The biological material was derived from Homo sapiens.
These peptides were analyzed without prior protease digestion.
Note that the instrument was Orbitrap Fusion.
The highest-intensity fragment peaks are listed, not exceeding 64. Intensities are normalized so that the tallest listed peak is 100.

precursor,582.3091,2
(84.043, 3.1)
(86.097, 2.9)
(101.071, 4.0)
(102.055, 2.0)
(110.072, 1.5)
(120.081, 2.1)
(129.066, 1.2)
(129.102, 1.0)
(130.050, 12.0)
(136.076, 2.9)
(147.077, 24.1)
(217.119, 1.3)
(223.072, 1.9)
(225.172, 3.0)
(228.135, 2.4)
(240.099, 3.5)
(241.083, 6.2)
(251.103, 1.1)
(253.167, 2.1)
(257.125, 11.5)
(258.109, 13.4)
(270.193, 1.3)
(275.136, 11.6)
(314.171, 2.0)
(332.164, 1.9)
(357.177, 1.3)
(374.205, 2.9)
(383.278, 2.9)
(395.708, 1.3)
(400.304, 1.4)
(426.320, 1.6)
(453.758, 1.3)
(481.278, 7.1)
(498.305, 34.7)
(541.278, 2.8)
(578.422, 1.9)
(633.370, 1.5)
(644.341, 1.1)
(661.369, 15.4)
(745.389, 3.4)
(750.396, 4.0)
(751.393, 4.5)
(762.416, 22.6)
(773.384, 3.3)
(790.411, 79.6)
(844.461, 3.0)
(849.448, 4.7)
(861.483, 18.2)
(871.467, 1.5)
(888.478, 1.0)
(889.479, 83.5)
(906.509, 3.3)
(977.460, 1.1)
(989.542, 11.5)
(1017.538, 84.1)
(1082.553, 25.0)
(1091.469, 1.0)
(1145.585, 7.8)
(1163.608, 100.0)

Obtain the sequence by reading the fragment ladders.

The neutral mass of the precursor (m/z 582.3091, 2+) is 1162.604 Da.

Series: y; read from: C-terminus; start: water plus a proton (19.018):
y1 147.077: +128.059 = Q
y2 275.136: +128.059 = Q
y3 374.205: +99.069 = V
Subtracting the last y ion from MH+: 789.41 = a gap that this step does not resolve

b series, read from the N-terminus, starting from a proton (1.007):
b2 270.193: +269.186 = possibly L/I + R (order not shown)
b3 383.278: +113.085 = L/I
b4 498.305: +115.027 = D
b5 661.369: +163.064 = Y
b6 790.411: +129.042 = E
b7 889.479: +99.068 = V
b8 1017.538: +128.059 = Q
Last b -> MH+ - H2O (whole peptide): 128.06 = Q

These steps get as far as [269.186]LDYEVQQ, leaving the gaps open. Leu and Ile weigh the same, so both are written L.

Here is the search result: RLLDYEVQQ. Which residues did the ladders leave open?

269.186: RL, 269.185 by calculation
Calculated mass 1162.598 Da; observed 1162.604 Da.

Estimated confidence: 99%
Peak identities: E-H2O immonium (84.043), L/I immonium (86.097), Q immonium (101.071), E immonium (102.055), y(1)-H2O (129.066), y(1)-NH3 (130.050), Y immonium (136.076), y(1) (147.077), int(VQ) (228.135), b(2)-NH3 (253.167), y(2)-H2O (257.125), y(2)-NH3 (258.109), b(2) (270.193), y(2) (275.136), y(3)-NH3 (357.177), y(3) (374.205), b(3) (383.278), b(6)(2+) (395.708), b(4)-NH3 (481.278), b(4) (498.305), a(5) (633.370), b(5)-NH3 (644.341), b(5) (661.369), a(6) (762.416), b(6)-NH3 (773.384), b(6) (790.411), a(7) (861.483), b(7)-H2O (871.467), b(7) (889.479), a(8) (989.542), b(8) (1017.538), p (1163.608)